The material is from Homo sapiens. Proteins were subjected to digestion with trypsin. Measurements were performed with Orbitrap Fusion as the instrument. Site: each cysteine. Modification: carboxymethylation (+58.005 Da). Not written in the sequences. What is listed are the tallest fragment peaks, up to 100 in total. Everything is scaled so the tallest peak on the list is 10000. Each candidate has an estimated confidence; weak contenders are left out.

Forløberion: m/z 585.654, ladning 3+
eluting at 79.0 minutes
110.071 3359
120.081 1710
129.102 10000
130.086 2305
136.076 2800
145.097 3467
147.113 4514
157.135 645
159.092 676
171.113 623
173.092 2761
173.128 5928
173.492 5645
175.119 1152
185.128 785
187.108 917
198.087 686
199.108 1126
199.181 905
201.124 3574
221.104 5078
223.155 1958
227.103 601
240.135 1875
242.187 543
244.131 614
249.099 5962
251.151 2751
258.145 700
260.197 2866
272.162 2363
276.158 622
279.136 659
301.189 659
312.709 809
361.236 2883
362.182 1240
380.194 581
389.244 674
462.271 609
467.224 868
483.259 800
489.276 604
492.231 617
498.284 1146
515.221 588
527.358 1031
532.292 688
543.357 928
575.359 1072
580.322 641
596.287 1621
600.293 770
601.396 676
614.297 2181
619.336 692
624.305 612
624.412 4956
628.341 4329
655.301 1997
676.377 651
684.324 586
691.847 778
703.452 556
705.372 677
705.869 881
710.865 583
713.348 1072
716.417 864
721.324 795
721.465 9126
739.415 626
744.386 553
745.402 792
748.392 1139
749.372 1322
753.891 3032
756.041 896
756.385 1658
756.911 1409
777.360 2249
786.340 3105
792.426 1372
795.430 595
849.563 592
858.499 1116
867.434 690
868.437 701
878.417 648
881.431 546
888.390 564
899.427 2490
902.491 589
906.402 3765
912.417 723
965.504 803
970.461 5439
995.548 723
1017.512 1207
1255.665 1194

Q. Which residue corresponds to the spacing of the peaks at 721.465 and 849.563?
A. The residue mass of lysine (K) is 128.095, which matches the gap of 128.098.

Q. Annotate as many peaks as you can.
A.
| m/z | ion |
|---|---|
| 110.071 | imm(H) |
| 120.081 | imm(F) |
| 129.102 | y1-H2O |
| 130.086 | y1-NH3 |
| 136.076 | imm(Y) |
| 147.113 | y1 |
| 223.155 | a2 |
| 242.187 | y2-H2O |
| 251.151 | b2 |
| 260.197 | y2 |
| 312.709 | y6(2+) |
| 361.236 | y7(2+) |
| 362.182 | b3-H2O |
| 380.194 | b3 |
| 462.271 | int. PPPGL |
| 467.224 | b4 |
| 527.358 | y5 |
| 575.359 | int. PPPGLI |
| 596.287 | b5-H2O |
| 614.297 | b5 |
| 624.412 | y6 |
| 691.847 | b12(2+) |
| 721.465 | y7 |
| 744.386 | y13-NH3(2+) |
| 748.392 | b13(2+) |
| 777.360 | b6 |
| 849.563 | y8 |
| 888.390 | b7-H2O |
| 906.402 | b7 |

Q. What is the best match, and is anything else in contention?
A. HLESFYEKPPPGLIK
ID confidence: 99%

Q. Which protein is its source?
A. Retinitis pigmentosa 9 protein (RP9, Q8TA86), residues 47 to 61.